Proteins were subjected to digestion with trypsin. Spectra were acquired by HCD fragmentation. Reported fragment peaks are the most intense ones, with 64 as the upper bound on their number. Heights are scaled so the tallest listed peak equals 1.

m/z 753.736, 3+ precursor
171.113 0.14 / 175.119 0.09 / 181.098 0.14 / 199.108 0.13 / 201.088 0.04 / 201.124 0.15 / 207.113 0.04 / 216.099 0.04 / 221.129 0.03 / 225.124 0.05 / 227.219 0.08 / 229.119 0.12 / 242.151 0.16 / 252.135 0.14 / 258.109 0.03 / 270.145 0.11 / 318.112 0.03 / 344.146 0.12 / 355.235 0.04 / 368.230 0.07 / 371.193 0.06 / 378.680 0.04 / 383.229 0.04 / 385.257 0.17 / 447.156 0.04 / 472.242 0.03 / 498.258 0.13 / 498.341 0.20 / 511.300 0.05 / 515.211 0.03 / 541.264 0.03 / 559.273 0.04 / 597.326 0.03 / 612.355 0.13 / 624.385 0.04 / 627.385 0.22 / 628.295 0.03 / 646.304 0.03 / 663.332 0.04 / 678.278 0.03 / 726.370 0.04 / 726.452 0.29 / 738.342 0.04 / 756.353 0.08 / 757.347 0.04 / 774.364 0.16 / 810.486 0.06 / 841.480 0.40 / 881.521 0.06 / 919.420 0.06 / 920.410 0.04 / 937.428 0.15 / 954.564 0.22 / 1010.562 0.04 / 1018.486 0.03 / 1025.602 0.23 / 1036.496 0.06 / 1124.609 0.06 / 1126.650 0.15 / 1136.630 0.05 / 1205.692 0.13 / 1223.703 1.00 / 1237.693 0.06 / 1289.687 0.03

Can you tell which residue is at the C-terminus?
Arginine [R].

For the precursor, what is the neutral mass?
2258.186 Da, from (m/z − 1.00728) × 3.

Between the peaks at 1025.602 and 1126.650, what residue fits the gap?
gap=101.048; residue=threonine (T); residue mass=101.048

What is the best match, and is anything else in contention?
LQETSSQYVPTALDVELPLR
Match confidence: firm, 99%

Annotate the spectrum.
- 171.113: internal PT-CO
- 175.119: y1
- 181.098: internal PT-H2O
- 199.108: internal PT
- 201.124: internal LD-CO
- 216.099: internal SQ
- 225.124: b2-NH3
- 229.119: internal LD
- 242.151: b2
- 252.135: internal PTA-H2O
- 258.109: internal QE
- 270.145: internal PTA
- 344.146: internal DVE
- 368.230: y3-NH3
- 371.193: b3
- 383.229: internal PTAL
- 385.257: y3
- 472.242: b4
- 498.258: internal PTALD
- 498.341: y4
- 541.264: b5-H2O
- 559.273: b5
- 597.326: internal PTALDV
- 612.355: y11++
- 627.385: y5
- 628.295: b6-H2O
- 646.304: b6
- 726.452: y6
- 756.353: b7-H2O
- 774.364: b7
- 841.480: y7
- 919.420: b8-H2O
- 920.410: b8-NH3
- 937.428: b8
- 954.564: y8
- 1018.486: b9-H2O
- 1025.602: y9
- 1036.496: b9
- 1126.650: y10
- 1205.692: y11-H2O
- 1223.703: y11

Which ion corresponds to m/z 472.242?
m/z 472.242 = b4; the first 4 residues (LQET), charge 1+.